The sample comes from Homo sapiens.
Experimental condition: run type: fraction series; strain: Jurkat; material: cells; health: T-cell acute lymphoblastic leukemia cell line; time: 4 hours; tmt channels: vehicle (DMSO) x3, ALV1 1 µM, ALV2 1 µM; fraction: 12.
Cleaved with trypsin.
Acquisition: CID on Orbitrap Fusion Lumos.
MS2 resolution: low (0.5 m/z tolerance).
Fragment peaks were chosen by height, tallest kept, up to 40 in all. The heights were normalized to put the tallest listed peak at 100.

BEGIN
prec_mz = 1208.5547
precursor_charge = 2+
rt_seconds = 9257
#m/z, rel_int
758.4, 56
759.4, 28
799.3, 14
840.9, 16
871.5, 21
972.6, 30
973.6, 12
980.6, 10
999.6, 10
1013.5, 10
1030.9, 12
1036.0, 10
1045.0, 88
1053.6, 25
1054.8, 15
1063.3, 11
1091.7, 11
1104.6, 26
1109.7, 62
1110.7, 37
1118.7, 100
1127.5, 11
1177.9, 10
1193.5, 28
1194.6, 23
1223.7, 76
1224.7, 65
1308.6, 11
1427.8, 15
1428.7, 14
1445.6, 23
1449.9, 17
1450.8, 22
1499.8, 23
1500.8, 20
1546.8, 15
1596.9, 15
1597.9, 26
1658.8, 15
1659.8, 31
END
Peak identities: [(1193.5, "y9"), (1658.8, "y13"), (758.4, "b5"), (871.5, "b6"), (972.6, "b7"), (1109.7, "b8"), (1223.7, "b9"), (1449.9, "b11"), (1596.9, "b12"), (1091.7, "b8-H2O"), (759.4, "b5 isotope"), (973.6, "b7 isotope"), (1110.7, "b8 isotope"), (1194.6, "y9 isotope"), (1224.7, "b9 isotope")]
Proposed sequence: [TMT6plex]-NEGIDLTHNPEFTTC[Carbamidomethyl]EFY [favoured, 80%]